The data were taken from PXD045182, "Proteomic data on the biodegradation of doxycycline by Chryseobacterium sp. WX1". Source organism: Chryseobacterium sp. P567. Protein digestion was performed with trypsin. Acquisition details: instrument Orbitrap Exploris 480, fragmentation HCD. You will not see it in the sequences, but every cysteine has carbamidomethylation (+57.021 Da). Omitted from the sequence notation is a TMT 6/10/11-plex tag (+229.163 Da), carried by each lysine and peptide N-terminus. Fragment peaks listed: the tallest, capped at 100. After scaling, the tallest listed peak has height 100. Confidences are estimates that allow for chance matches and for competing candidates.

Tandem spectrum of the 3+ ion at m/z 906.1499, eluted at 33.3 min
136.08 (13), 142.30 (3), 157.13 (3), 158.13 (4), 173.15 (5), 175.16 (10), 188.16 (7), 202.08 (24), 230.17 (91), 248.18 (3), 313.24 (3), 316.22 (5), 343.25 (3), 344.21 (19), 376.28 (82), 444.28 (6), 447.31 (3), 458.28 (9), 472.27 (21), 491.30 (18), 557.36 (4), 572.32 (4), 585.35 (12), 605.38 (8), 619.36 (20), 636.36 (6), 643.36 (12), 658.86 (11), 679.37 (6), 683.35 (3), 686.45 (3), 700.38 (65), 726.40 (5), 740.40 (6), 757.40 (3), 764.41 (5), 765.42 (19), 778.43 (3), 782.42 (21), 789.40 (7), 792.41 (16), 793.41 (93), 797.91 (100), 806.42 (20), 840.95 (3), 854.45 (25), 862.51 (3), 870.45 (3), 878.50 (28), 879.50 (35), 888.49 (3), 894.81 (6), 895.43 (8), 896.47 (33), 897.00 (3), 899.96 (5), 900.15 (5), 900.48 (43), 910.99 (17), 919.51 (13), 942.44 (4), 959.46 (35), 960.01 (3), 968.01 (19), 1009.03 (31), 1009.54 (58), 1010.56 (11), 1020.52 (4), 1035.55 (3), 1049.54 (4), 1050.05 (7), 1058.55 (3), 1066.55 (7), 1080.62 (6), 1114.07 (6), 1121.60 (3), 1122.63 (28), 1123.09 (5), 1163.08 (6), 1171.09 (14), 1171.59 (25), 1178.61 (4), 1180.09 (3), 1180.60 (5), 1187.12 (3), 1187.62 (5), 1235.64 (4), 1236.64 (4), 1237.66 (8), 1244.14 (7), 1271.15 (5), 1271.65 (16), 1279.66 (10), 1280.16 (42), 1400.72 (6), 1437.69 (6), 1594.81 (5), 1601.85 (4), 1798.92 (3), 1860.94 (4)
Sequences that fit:
1) NQLDGSDKYDILNYQDK [secure]
Mods: only the fixed ones | Formula: C111[13C]12H193N26[15N]3O39 | Error: -1.7 ppm | Cleavages seen: 15 of 16 | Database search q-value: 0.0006 | Protein match: Peptidase M16 (AOB46_20265, A0A0N0IU63) | Neutral mass: 2715.428 Da | Residues the ladder does not order: S6-D7
Fragment assignments:
| m/z | ion |
|---|---|
| 136.08 | immonium Y |
| 230.17 | intact tag |
| 316.22 | a1 |
| 344.21 | b1 |
| 376.28 | y1 |
| 444.28 | a2 |
| 472.27 | b2 |
| 491.30 | y2 |
| 557.36 | a3 |
| 585.35 | b3 |
| 619.36 | y3 |
| 636.36 | internal DKY |
| 658.86 | b8(2+) |
| 683.35 | b4-NH3 |
| 700.38 | b4 |
| 740.40 | b9(2+) |
| 757.40 | b5 |
| 764.41 | y4-H2O |
| 782.42 | y4 |
| 789.40 | b10-NH3(2+) |
| 797.91 | b10(2+) |
| 854.45 | b11(2+) |
| 879.50 | y10(2+) |
| 896.47 | y5 |
| 900.15 | precursor-H2O(3+) |
| 900.48 | precursor-NH3(3+) |
| 910.99 | b12(2+) |
| 942.44 | b7-NH3 |
| 959.46 | b7 |
| 968.01 | b13(2+) |
| 1009.03 | y13(2+) |
| 1009.54 | y6 |
| 1049.54 | b14(2+) |
| 1050.05 | b14(2+)+i |
| 1066.55 | y14(2+) |
| 1122.63 | y7 |
| 1123.09 | y15(2+) |
| 1171.09 | b16(2+) |
| 1171.59 | b16(2+)+i |
| 1178.61 | y16-NH3(2+) |
| 1187.12 | y16(2+) |
| 1187.62 | y16(2+)+i |
| 1237.66 | y8 |
| 1400.72 | y9 |
| 1594.81 | b10 |